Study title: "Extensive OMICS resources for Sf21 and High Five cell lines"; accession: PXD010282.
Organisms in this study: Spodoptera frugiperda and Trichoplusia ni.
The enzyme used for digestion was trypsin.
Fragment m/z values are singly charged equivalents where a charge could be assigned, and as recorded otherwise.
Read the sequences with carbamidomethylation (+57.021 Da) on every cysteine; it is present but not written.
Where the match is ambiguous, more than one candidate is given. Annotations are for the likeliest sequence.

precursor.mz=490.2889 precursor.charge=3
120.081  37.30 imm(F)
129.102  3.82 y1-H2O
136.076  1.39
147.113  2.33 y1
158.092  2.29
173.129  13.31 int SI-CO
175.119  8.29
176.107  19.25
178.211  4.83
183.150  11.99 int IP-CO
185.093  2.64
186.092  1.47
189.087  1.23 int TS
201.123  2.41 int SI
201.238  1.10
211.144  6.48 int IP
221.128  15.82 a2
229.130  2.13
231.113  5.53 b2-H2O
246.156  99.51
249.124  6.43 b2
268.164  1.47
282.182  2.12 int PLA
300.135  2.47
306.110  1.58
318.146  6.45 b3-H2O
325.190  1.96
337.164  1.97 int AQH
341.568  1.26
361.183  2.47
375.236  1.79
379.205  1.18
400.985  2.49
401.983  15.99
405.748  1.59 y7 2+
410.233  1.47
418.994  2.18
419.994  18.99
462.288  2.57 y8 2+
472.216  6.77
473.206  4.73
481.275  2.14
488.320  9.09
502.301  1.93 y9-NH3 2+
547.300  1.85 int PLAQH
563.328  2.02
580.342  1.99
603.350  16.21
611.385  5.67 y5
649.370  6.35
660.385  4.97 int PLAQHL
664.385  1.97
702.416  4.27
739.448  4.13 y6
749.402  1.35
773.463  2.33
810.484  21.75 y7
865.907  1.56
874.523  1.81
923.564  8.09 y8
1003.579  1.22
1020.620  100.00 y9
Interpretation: FTSIPLAQHLLTK
Estimated confidence: 0.99
Monoisotopic mass: 1467.8449 Da
Mass error: -0.1 ppm
Bond coverage: 7 of 12
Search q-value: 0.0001
From protein: Uncharacterized protein LOC113495034 (LOC113495034, A0A7E5VMI8)
Organism: Trichoplusia ni
Measured neutral mass: 1467.845 Da
Stretches of unproven order: F1-T2, S3-I4, H9-T12